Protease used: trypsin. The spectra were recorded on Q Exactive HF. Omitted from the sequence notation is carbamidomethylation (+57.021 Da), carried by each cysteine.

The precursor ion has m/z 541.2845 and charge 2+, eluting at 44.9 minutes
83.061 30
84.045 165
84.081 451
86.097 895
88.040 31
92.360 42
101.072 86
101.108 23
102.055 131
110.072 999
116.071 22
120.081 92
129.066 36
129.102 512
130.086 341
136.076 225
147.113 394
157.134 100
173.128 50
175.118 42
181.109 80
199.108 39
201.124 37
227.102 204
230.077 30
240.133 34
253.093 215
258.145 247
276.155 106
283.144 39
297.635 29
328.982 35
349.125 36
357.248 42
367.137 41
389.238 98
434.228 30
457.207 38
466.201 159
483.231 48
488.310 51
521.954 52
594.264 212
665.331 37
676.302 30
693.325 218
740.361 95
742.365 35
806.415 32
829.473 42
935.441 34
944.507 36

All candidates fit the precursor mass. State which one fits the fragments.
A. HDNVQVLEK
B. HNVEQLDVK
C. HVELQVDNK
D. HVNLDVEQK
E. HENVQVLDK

A, that is, HDNVQVLEK.

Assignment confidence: high, 99%
Matched peaks: imm(E-18) 84.05; imm(K-17) 84.08; imm(L/I) 86.10; imm(D) 88.04; imm(Q) 101.07; imm(K) 101.11; imm(E) 102.06; imm(H) 110.07; y1-18 129.10; y1-17 130.09; y1 147.11; DN internal 230.08; b2 253.09; y2-18 258.15; y2 276.16; b5^2 297.64; b3-18 349.13; b3 367.14; y3 389.24; DNVQ internal 457.21; b4 466.20; y4 488.31; b5 594.26; a6 665.33; b6-17 676.30; b6 693.33; b7 806.42; y7 829.47; b8 935.44; y8 944.51